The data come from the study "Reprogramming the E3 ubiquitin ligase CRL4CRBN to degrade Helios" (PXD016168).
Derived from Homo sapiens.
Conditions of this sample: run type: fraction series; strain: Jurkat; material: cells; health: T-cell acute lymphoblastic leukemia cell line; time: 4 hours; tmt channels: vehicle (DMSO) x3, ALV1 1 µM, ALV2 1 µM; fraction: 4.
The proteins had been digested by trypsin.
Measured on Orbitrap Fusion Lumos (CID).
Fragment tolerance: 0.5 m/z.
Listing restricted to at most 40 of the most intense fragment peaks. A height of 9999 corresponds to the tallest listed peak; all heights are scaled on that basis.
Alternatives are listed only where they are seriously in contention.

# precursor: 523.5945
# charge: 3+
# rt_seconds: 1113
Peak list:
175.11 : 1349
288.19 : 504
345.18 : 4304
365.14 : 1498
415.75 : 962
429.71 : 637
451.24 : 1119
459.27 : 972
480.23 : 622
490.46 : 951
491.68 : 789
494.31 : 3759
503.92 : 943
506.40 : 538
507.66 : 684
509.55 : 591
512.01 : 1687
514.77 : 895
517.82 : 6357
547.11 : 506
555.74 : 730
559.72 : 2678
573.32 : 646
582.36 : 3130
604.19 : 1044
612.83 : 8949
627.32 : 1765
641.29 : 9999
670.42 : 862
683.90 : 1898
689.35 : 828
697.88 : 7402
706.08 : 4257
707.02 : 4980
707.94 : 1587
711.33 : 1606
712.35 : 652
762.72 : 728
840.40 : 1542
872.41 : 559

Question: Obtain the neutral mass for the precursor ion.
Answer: Applying (m/z − 1.00728) × 3 yields 1567.762 Da.

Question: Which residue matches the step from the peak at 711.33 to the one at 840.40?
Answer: The residue mass of glutamate (E) is 129.04, which matches the gap of 129.07.

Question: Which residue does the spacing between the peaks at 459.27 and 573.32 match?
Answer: That is a gap of 114.05, so it matches asparagine (N) (residue mass 114.04).

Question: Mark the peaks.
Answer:
m/z 175.11: y1 +R
m/z 288.19: y2 +I
m/z 451.24: y3 +Y
m/z 582.36: y4 +M
m/z 711.33: y5 +E
m/z 840.40: y6 +E
m/z 555.74: y8++ +NR
m/z 612.83: y9++ +N
m/z 345.18: b1 +[TMT6plex]-D
m/z 459.27: b2 +N
m/z 573.32: b3 +N
m/z 429.71: b5++ +RE
m/z 494.31: b6++ +E
m/z 559.72: b7++ +M
m/z 641.29: b8++ +Y
m/z 697.88: b9++ +I
m/z 365.14: b4++ or y8-H2O+++
m/z 517.82: precursor-H2O+++

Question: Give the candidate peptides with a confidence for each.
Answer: [TMT6plex]-DNNREEMYIR, 0.99

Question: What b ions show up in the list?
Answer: b1, b2, b3, b5, b6, b7, b8 and b9.

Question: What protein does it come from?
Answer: Dedicator of cytokinesis protein 2 (DOCK2, Q92608), residues 1213 to 1222.